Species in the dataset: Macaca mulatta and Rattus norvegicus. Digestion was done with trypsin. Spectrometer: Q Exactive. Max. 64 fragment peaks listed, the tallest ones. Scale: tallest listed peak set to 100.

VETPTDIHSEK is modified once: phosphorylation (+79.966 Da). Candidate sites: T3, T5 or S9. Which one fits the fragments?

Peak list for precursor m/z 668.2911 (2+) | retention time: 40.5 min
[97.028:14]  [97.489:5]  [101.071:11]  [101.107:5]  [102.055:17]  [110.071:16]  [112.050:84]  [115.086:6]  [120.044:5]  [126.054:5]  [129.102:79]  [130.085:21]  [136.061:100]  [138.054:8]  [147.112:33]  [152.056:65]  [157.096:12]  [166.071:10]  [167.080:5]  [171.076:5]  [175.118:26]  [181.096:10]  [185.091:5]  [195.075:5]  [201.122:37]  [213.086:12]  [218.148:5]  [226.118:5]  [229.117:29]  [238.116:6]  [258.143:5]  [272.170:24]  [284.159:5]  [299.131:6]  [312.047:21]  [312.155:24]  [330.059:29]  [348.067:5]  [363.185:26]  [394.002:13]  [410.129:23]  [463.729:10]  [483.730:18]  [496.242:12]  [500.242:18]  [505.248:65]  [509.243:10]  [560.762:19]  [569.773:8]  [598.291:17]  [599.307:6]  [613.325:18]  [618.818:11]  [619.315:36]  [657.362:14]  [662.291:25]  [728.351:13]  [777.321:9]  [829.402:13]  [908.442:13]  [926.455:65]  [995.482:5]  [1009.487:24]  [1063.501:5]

The modification lies on T3, hence VET(ph)PTDIHSEK. There is a fit between b3 at 410.129, y7 at 829.402 and y8 at 926.455 and T3, and none between b3 at 410.129, y7 at 829.402 and y8 at 926.455 and T5. The signal assigned to y3 at 363.185, b3 at 410.129 and y8 at 926.455 is compatible with T3 and not with S9.

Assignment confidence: fairly confident
Assignments:
* 101.107 = Imm-K
* 102.055 = Imm-E
* 110.071 = Imm-H
* 129.102 = y1-H2O
* 130.085 = y1-NH3
* 147.112 = y1
* 201.122 = a2
* 229.117 = b2
* 258.143 = y2-H2O
* 312.155 = b3-H3PO4
* 363.185 = y3
* 410.129 = b3
* 463.729 = y8^2
* 500.242 = y4
* 505.248 = y9-H3PO4^2
* 569.773 = y10-H3PO4^2
* 613.325 = y5
* 728.351 = y6
* 829.402 = y7
* 908.442 = y8-H2O
* 926.455 = y8
* 1009.487 = y9-H3PO4